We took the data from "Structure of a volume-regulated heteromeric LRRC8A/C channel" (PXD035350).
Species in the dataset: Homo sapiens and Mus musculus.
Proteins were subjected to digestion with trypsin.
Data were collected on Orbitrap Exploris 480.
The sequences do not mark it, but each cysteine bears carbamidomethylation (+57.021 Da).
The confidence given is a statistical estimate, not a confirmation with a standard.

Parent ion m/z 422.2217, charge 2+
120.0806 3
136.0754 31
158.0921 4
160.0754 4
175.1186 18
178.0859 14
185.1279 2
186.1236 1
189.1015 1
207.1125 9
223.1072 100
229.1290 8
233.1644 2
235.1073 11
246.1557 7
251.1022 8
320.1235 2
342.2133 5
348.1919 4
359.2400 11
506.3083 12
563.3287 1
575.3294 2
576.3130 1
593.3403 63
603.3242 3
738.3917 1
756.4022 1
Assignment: SYSFIAR (0.99)
Mods: none | Formula: C39H58N10O11 | Mass error: +0.2 ppm | Explained intensity: 92% | Backbone bonds with an ion: 6 of 6 | Measured neutral mass: 842.429 Da | Residues whose order the peaks leave open: none
Interpreted peaks:
120.0806 → Imm-F
136.0754 → Imm-Y
158.0921 → y1-NH3
175.1186 → y1
185.1279 → IA internal
207.1125 → SF-CO internal
223.1072 → a2
229.1290 → y2-NH3
235.1073 → SF internal
246.1557 → y2
251.1022 → b2
320.1235 → b3-H2O
342.2133 → y3-NH3
348.1919 → SFI internal
359.2400 → y3
506.3083 → y4
575.3294 → y5-H2O
576.3130 → y5-NH3
593.3403 → y5
738.3917 → y6-H2O
756.4022 → y6